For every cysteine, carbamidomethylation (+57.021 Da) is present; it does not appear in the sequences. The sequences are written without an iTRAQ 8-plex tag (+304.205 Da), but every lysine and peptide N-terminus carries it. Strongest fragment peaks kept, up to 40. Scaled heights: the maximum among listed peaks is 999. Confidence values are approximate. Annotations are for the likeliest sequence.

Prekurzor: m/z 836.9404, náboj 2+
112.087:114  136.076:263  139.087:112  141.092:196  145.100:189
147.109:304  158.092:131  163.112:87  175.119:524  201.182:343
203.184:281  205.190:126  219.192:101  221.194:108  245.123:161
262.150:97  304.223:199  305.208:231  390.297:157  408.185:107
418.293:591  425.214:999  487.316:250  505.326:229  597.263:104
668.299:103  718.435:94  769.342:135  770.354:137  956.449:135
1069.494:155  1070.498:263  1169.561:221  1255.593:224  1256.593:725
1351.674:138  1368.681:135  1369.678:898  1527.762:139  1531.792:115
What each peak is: 175.119 = y1+ +R | 262.150 = y2+ +S | 425.214 = y3+ +Y | 597.263 = y5+ +GD | 668.299 = y6+ +A | 769.342 = y7+ +T | 1069.494 = y10+ +NSV | 1255.593 = y12+ +SV | 418.293 = b1+ +L | 505.326 = b2+ +S | 718.435 = b4+ +VN | 158.092 = y1-NH3+ | 245.123 = y2-NH3+ | 408.185 = y3-NH3+ | 487.316 = b2-H2O+ | 390.297 = a1+ | 112.087 = imm R-NH3 | 136.076 = imm Y
Peptide call: LSVNSVTAGDYSR [99%]
Formula: C64[13C]7H117N20[15N]O25
Theoretical neutral mass: 1671.8735 Da
Error: -4.3 ppm
Share of listed intensity explained: 46%
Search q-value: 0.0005
From protein: Translin (TSN, A0A452E566)
Protein positions: 154-166
Organism: Capra hircus
Precursor neutral mass: 1671.866 Da
Residues whose order the peaks leave open: S5-V6, G9-D10

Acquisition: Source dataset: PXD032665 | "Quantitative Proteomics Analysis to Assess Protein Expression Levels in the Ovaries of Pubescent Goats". Sample source (organism): Capra hircus. Experimental condition: strain: Anhui white goat; material: ovary; itraq mix: prepubertal and pubertal ovaries. Digestion of the proteins employed trypsin. Data acquired on Q Exactive HF.